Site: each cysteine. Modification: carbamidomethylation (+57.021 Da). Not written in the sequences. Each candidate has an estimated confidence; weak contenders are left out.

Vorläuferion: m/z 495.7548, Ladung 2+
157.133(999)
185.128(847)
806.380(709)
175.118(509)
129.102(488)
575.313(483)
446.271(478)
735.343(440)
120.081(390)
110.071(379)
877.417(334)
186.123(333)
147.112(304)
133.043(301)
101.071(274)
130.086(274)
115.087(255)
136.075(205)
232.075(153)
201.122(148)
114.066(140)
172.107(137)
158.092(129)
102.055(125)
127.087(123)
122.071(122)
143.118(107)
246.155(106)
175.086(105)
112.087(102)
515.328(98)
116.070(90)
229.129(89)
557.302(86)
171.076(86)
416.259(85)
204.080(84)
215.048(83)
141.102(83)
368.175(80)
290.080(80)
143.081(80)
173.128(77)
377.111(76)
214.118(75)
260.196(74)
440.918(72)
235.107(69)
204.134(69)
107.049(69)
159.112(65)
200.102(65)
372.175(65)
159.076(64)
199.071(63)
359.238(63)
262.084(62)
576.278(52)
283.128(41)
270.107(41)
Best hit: LAACESLAR 99%
Modified residues: only the fixed ones; Explained intensity: 59%; Backbone bonds with an ion: 8 of 8; From protein: Hepatocyte growth factor activator serine protease (Hgfac, F7ELL4); Stretches of unproven order: none
Peaks accounted for:
Imm-E	102.06
Imm-R-NH3	112.09
int. AA-CO	115.09
Imm-C(cam)	133.04
int. AA	143.08
a2	157.13
y1-NH3	158.09
int. SL-CO	173.13
y1	175.12
b2	185.13
int. SL	201.12
int. AC-CO	204.08
y2-NH3	229.13
int. AC	232.08
y2	246.16
int. CE-CO	262.08
int. CE	290.08
y3	359.24
y6++	368.18
int. CES	377.11
y4	446.27
y5-H2O	557.30
y5	575.31
y6	735.34
y7	806.38
y8	877.42

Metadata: Organism: Rattus norvegicus. Conditions of this sample: method: nanoLC-MS/MS, data-dependent acquisition, label-free. Protease used: trypsin.